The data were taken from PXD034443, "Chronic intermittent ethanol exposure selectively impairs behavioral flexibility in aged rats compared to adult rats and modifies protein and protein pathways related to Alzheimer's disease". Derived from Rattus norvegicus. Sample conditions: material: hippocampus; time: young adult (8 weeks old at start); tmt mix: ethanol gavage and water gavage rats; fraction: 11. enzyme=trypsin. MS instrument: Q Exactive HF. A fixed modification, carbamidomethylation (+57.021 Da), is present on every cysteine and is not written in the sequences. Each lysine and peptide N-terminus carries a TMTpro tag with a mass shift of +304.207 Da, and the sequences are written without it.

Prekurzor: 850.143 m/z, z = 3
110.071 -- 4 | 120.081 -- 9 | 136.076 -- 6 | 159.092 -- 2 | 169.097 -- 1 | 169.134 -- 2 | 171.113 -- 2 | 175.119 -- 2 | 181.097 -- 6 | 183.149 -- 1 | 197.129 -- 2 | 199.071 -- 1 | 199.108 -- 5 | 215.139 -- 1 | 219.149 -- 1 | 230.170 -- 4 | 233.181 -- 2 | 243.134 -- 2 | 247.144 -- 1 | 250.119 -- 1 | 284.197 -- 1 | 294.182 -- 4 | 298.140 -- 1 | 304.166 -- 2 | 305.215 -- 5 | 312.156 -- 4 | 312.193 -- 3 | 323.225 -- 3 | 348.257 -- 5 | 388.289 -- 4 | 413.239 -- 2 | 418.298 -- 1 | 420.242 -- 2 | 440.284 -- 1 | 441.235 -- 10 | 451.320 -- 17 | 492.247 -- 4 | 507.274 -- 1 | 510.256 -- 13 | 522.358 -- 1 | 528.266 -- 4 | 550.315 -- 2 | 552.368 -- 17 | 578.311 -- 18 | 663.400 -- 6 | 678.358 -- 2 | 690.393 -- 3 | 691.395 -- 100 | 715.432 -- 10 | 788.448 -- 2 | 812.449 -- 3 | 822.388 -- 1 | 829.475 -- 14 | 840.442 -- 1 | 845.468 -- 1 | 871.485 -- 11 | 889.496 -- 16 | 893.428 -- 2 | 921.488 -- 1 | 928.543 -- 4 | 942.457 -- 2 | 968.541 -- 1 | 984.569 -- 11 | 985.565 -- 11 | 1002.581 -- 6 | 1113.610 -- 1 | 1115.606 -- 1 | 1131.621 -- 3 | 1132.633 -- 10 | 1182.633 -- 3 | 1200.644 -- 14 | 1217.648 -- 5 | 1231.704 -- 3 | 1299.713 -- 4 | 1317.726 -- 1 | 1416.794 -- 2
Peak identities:
691.395,b4
578.311,b3
451.320,y1
552.368,y2
889.496,b6
829.475,y4
1200.644,b9-H2O
871.485,b6-H2O
985.565,y6
984.569,b7-H2O
715.432,y3
441.235,internal PTLE
1132.633,y7
120.081,imm F
1002.581,b7
663.400,a4
181.097,internal PT-H2O
136.076,imm Y
305.215,intact tag
199.108,internal PT
1299.713,b10-H2O
294.182,internal IPT-H2O
928.543,y5
528.266,internal PTLES
1131.621,b8
812.449,y4-NH3
312.193,internal IPT
1231.704,y8
171.113,internal PT-CO
420.242,b1
550.315,a3
243.134,internal LE
788.448,b5
304.166,internal VFG
197.129,internal TL-H2O
1416.794,b11
1115.606,y7-NH3
968.541,y6-NH3
215.139,internal TL
1317.726,b10
507.274,b2
1113.610,b8-H2O
247.144,internal VF
219.149,internal VF-CO
Assignment: DSAIPTLESVVFGVNYTK - confident
PTMs: only the fixed ones | Cleavages seen: 16 of 17 | Protein match: Family with sequence similarity 135, member A (Fam135a, A0A8I5ZQV8)